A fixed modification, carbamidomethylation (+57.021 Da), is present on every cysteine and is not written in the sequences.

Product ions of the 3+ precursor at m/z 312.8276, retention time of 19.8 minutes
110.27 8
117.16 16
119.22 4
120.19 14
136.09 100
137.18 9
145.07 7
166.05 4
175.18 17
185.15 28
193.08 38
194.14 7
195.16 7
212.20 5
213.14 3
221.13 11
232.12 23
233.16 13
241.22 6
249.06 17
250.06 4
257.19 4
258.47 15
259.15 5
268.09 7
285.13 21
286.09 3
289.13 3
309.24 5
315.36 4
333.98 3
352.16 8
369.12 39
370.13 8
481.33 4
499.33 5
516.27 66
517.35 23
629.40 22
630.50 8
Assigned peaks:
Imm-F 120.19
Imm-Y 136.09
b2 145.07
y1 175.18
y3++ 185.15
y2 232.12
b5++ 285.13
y5++ 315.36
y3-NH3 352.16
y3 369.12
y3 iso1 370.13
y4 516.27
y4 iso1 517.35
y5 629.40
y5 iso1 630.50
Rank 1: SGYIFHGR
Estimated confidence: confident
Modifications: none | Theoretical neutral mass: 935.4613 Da | Error: -0.4 ppm | Share of listed intensity explained: 65% | Backbone bonds with an ion: 6 of 7 | Neutral mass: 935.461 Da

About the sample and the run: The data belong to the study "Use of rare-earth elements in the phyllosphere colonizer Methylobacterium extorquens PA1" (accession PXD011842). The sample material stems from Methylorubrum extorquens PA1. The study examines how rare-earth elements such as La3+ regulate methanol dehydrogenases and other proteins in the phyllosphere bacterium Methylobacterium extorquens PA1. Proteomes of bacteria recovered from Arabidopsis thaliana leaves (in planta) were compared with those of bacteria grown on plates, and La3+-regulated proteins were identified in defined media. Peptides were produced with trypsin as the protease. Spectra from Orbitrap Fusion, fragmentation method HCD. Fragment masses are of low resolution, good to about 0.5 m/z.